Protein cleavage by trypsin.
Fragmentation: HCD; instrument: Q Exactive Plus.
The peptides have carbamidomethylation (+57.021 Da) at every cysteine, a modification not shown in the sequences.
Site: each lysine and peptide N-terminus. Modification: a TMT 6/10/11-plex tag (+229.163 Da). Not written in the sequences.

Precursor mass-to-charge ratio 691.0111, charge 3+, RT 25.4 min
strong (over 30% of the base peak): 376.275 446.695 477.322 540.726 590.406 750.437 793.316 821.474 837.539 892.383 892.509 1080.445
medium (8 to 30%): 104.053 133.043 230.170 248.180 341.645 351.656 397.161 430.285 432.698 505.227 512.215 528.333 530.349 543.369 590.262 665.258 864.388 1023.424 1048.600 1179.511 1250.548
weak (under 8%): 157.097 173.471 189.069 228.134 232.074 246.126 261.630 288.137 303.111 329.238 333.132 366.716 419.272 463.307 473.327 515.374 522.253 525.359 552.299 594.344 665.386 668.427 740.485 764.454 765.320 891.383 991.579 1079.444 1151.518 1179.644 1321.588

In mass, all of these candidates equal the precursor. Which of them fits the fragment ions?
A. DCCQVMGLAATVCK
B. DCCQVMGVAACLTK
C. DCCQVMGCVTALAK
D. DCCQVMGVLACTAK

Best fit: B

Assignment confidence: 99%
What each peak is: 376.275 [y1], 477.322 [y2], 590.406 [y3], 750.437 [y4], 821.474 [y5], 892.509 [y6], 991.579 [y7], 1048.600 [y8], 1179.644 [y9], 505.227 [b2], 665.258 [b3], 793.316 [b4], 892.383 [b5], 1023.424 [b6], 1080.445 [b7], 1179.511 [b8], 1250.548 [b9], 1321.588 [b10], 366.716 [y4-H2O++], 765.320 [a4], 864.388 [a5], 1151.518 [a8], 157.097 [int. GV], 189.069 [int. MG], 228.134 [int. QV], 232.074 [int. AC], 288.137 [int. VMG], 303.111 [int. AAC], 104.053 [imm(M)], 133.043 [imm(C(cam))], 230.170 [intact tag]
Likely co-fragmented peptide: VTIPPLPGK [z=2] - 430.285 [b2], 530.349 [y3], 543.369 [b3], 740.485 [y5], 837.539 [y6]